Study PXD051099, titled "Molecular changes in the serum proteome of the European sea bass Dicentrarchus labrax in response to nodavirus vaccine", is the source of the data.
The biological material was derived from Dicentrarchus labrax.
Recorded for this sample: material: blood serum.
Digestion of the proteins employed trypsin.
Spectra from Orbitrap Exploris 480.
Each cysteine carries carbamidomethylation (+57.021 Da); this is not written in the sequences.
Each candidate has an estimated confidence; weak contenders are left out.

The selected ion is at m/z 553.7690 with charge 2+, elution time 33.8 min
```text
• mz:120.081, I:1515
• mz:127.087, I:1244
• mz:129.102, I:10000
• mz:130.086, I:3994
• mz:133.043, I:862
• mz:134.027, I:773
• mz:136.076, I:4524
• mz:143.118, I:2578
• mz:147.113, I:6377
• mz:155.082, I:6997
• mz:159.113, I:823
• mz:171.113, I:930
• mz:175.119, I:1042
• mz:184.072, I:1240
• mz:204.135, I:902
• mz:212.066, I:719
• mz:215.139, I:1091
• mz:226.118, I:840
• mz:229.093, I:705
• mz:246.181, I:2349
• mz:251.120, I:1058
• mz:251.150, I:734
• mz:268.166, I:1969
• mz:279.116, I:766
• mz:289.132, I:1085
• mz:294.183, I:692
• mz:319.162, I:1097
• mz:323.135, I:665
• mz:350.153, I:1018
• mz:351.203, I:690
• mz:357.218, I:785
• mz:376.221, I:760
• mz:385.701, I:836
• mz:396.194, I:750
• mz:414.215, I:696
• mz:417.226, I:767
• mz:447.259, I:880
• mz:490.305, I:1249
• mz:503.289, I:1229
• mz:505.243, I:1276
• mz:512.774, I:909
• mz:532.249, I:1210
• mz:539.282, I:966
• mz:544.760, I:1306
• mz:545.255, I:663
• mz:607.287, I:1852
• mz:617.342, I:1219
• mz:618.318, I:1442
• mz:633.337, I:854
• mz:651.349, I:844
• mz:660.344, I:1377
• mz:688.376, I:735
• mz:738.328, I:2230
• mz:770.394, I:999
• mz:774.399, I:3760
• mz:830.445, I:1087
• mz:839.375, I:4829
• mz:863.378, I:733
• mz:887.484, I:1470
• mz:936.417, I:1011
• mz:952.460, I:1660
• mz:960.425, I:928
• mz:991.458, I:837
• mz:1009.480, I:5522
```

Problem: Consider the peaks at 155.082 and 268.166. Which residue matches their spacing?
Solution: Observed 113.084, residue mass 113.084, matched to leucine or isoleucine (L/I).

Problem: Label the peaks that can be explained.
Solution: {"y1": 147.113, "y3": 319.162, "y4": 447.259, "y5": 607.287, "y6": 738.328, "y7": 839.375, "y8": 952.460, "y9": 1009.480, "y9(2+)": 505.243, "b2": 155.082, "b3": 268.166, "b9": 960.425, "y1-H2O": 129.102, "y1-NH3": 130.086, "b4-H2O": 351.203, "a2": 127.087, "p-H2O(2+)": 544.760, "p-NH3(2+)": 545.255, "internal GL-CO": 143.118, "internal GL": 171.113, "internal LT": 215.139, "internal CK": 289.132, "imm C(cam)": 133.043}

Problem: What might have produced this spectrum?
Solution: PGLTMCKGDK, 99%

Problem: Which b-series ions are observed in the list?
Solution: b2, b3 and b9.